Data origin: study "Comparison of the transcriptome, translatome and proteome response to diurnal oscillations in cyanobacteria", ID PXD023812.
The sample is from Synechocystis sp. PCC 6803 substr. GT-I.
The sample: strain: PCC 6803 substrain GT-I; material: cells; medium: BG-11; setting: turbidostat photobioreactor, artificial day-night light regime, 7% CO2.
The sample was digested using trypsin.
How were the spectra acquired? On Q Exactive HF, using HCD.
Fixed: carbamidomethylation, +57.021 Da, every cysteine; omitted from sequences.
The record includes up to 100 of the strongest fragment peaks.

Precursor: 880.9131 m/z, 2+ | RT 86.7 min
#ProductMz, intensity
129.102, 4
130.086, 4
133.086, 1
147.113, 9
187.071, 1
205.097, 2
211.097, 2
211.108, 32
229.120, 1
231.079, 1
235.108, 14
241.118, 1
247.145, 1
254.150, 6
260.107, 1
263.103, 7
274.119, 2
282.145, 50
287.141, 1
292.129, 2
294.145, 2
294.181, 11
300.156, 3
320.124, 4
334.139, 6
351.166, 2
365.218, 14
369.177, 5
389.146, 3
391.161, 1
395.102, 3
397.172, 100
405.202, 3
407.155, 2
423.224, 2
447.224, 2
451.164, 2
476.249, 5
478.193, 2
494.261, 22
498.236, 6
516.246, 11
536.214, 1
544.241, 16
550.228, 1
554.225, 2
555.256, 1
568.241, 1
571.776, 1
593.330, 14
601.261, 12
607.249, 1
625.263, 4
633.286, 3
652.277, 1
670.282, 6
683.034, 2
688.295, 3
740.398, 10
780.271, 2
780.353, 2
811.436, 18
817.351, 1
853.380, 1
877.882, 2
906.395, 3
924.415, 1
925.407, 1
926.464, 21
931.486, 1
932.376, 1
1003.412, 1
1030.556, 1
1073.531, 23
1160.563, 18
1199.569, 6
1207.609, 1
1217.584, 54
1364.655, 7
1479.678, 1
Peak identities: 147.113 = y1, 294.181 = y2, 365.218 = y3, 494.261 = y4, 593.330 = y5, 740.398 = y6, 811.436 = y7, 926.464 = y8, 1073.531 = y9, 1160.563 = y10, 1217.584 = y11, 1364.655 = y12, 1479.678 = y13, 211.108 = b2, 282.145 = b3, 397.172 = b4, 544.241 = b5, 601.261 = b6, 688.295 = b7, 129.102 = y1-H2O, 130.086 = y1-NH3, 476.249 = y4-H2O, 571.776 = y10-H2O²⁺, 1199.569 = y11-H2O, 670.282 = b7-H2O, 817.351 = b8-H2O, 932.376 = b9-H2O, 1003.412 = b10-H2O, 254.150 = a3, 369.177 = a4, 516.246 = a5, 187.071 = AD internal, 205.097 = FG internal, 229.120 = VE internal, 235.108 = SF internal, 247.145 = FV internal, 263.103 = DF internal, 274.119 = FGS-H2O internal, 292.129 = FGS internal, 300.156 = VEA internal, 320.124 = DFG internal, 334.139 = ADF internal, 391.161 = ADFG internal, 407.155 = DFGS internal, 447.224 = AFVE internal
Candidate: IN[-17.0265]ADFGSFDAFVEAFK
Chance of being right: 0.75
Competing matches: none
Observed mass: 1759.812 Da